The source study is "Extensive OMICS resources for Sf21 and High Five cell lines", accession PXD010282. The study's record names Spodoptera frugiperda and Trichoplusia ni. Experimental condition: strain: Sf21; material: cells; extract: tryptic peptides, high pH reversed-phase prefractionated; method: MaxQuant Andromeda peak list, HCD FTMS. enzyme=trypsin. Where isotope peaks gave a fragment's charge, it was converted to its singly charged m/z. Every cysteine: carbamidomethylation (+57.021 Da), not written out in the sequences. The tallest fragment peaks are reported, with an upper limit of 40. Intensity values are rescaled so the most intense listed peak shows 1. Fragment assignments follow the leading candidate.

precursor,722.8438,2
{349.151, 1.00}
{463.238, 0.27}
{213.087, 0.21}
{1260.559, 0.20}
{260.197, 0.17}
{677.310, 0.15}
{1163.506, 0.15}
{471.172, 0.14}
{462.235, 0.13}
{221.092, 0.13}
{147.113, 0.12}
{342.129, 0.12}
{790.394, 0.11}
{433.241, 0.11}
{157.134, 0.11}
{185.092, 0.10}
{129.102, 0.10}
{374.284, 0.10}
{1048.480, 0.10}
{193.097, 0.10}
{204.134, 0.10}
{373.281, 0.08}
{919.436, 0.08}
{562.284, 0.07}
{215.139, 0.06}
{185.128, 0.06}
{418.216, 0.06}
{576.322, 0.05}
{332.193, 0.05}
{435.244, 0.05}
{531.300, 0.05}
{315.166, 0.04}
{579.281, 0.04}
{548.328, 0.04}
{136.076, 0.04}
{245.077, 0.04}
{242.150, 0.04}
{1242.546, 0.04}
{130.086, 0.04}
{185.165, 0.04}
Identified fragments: 147.11 (y1), 204.13 (y2), 332.19 (y3), 433.24 (y4), 562.28 (y5), 677.31 (y6), 790.39 (y7), 919.44 (y8), 1048.48 (y9), 1163.51 (y10), 1260.56 (y11), 185.13 (b2), 129.10 (y1-H2O), 130.09 (y1-NH3), 315.17 (y3-NH3), 1242.55 (y11-H2O), 157.13 (a2), 342.13 (int. PDE), 471.17 (int. PDEE)
ID: IAPDEEIDETQGK
Match confidence: 0.99
Other possibilities: nothing close
Molecular formula: C60H97N15O26
Calculated monoisotopic mass: 1443.6729 Da
Error: +0.1 ppm
Bonds covered: 11 of 12
Neutral mass: 1443.673 Da